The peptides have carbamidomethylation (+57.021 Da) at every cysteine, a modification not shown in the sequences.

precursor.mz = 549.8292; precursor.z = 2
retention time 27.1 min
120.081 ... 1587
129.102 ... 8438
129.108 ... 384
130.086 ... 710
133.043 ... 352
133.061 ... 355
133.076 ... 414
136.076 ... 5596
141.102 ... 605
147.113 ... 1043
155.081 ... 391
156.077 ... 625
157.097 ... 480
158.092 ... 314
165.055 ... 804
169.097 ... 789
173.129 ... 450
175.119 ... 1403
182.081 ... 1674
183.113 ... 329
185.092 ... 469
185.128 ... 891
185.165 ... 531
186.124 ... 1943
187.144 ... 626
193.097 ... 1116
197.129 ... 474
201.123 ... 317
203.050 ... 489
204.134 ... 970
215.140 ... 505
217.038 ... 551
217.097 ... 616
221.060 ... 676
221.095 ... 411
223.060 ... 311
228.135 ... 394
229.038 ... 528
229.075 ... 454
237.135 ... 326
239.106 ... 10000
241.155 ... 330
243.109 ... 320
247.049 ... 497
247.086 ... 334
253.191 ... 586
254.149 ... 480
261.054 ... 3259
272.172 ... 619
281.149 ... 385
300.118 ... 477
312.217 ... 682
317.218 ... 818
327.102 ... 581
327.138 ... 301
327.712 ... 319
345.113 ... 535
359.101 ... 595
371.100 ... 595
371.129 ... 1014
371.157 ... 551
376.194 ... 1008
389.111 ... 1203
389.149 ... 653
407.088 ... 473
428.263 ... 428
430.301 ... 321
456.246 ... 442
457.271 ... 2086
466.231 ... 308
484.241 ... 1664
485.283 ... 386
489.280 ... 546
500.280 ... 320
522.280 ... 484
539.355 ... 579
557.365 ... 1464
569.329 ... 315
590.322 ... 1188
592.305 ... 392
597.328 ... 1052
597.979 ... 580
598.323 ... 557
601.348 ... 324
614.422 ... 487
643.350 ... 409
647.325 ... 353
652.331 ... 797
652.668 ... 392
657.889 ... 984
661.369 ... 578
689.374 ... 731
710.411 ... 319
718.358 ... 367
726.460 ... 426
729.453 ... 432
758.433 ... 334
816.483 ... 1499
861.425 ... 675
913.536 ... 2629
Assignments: 147.11 [y_1 +K], 204.13 [y_2 +G], 317.22 [y_3 +L], 430.30 [y_4 +I], 614.42 [y_6 +AL], 729.45 [y_7 +D], 816.48 [y_8 +S], 913.54 [y_9 +P], 457.27 [y_9 2+], 186.12 [b_2 +GK], 129.10 [y_1-H2O], 130.09 [y_1-NH3], 169.10 [b_2-NH3], 652.33 [b_7-NH3]
Top candidate: GKPSDALILGK
ID confidence: 0.99
Formula: C49H87N13O15 | Calculated monoisotopic mass: 1097.6445 Da | Cleavages seen: 8 of 10 | Source protein: S-methyl-5'-thioadenosine phosphorylase (MTAP, Q13126) | Location: 39-49 | Observed mass: 1097.644 Da | Stretches of unproven order: G1-K2, A6-L7

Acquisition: Sample: Homo sapiens. Sample details: strain: SMS-CTR; material: rhabdomyosarcoma cell line; genotype: HRAS Q61K mutant; extract: multiplexed kinase inhibitor bead enrichment. enzyme=trypsin. The measurements used Q Exactive HF as the mass spectrometer and HCD for fragmentation.